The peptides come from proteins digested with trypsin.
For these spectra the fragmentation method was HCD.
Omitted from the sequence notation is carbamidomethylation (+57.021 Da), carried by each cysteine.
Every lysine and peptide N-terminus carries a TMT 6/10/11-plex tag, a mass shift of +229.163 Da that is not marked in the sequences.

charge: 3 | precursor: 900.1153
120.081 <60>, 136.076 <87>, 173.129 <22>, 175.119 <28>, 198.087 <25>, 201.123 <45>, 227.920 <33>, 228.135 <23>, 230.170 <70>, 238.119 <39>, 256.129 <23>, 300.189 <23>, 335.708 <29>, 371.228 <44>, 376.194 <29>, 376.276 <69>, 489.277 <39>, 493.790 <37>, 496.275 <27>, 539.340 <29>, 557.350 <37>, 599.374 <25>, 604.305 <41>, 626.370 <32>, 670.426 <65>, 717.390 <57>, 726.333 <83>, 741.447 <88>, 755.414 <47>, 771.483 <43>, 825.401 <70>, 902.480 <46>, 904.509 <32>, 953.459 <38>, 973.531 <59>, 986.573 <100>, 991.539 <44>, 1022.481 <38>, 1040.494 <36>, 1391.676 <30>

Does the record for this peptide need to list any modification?
None.

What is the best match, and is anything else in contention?
YDSMVQSLEDVTAQFESYK
ID confidence: 0.99

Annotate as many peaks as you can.
y1 376.276
y2 539.340
y3 626.370
y4 755.414
y5 902.480
b4 726.333
b5 825.401
b6 953.459
b7 1040.494
b7-H2O 1022.481
immonium F 120.081
immonium Y 136.076
cleaved tag 230.170

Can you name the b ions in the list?
b4, b5, b6 and b7.

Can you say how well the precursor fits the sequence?
Error in ppm: -0.3 (calculated m/z 900.1156).

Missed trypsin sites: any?
No.